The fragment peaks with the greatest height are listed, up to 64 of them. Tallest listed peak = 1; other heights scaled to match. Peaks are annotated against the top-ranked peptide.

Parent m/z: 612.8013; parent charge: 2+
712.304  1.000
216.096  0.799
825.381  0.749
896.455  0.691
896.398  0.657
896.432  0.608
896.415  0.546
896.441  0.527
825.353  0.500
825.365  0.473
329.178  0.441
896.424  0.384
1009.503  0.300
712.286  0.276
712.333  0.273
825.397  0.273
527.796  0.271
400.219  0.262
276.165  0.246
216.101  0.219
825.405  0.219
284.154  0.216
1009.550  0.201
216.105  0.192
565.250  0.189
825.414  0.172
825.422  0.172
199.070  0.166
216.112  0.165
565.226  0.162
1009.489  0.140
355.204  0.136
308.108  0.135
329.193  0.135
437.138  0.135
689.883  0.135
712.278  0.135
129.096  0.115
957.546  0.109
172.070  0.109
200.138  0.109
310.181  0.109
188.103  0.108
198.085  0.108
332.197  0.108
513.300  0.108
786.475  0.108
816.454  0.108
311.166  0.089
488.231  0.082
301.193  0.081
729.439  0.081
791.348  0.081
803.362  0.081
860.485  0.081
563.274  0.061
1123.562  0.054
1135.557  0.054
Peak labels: 712.304 = y5, 216.096 = b2, 896.432 = y7, 329.178 = b3, 1009.503 = y8, 825.397 = y6, 400.219 = b4, 276.165 = y2, 565.250 = y4, 199.070 = b2-17, 188.103 = a2, 198.085 = b2-18, 332.197 = internal AIF, 513.300 = b5, 311.166 = b3-18, 803.362 = b7-17, 1123.562 = y9
Ranked matches:
1. TNIAIFC[Carbamidomethyl]ETR | 98%
Formula: C52H85N15O17S | Error: -7.2 ppm | Matched intensity: 35% | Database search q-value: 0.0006 | From protein: Fatty acid CoA ligase Acsl3 (ACSL3, O95573) | Location: 160-169 | Organism: Homo sapiens | Order taken from the database: C7-E8, T9-R10

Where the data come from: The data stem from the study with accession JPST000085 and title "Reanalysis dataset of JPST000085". Organism(s): Homo sapiens. Peptides were produced with trypsin as the protease. Acquired on TripleTOF 5600.